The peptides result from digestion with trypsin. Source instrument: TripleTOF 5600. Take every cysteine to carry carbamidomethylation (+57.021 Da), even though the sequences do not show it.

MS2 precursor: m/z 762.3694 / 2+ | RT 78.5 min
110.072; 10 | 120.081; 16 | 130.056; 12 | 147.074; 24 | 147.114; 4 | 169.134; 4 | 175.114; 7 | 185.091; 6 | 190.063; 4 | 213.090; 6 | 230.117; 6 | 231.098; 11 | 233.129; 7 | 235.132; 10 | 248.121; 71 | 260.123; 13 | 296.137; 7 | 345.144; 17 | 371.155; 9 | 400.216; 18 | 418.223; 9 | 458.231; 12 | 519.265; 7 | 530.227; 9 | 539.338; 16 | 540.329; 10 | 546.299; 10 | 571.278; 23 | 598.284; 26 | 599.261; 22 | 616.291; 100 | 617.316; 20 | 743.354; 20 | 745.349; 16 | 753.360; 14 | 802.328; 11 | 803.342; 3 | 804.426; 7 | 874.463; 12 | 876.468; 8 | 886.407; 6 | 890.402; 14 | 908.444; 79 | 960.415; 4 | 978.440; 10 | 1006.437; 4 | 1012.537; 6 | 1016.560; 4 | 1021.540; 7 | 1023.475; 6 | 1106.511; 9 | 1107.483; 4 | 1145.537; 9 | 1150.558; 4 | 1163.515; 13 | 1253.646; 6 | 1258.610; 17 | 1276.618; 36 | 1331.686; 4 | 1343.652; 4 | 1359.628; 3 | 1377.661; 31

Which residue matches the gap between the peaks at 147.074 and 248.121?
The difference is 101.047, which corresponds to threonine (T), residue mass 101.048.

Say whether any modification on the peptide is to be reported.
No reportable modification.

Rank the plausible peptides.
#1 SATENIFGSAQGLTQ (secure, 99%)

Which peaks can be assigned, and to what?
y1	147.074
y2	248.121
y4	418.223
y6	617.316
y9	908.444
y10	1021.540
b3	260.123
b6	616.291
b10	978.440
b11	1106.511
b12	1163.515
b13	1276.618
b14	1377.661
y2-18	230.117
y2-17	231.098
y4-18	400.216
y8-18	743.354
b4-18	371.155
b6-18	598.284
b6-17	599.261
b7-18	745.349
b8-17	803.342
b9-17	890.402
b12-18	1145.537
b13-18	1258.610
b14-18	1359.628
precursor-18^2	753.360
Imm-F	120.081

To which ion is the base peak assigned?
m/z 616.291 is due to b6, that is, the first 6 residues (SATENI), charge 1+.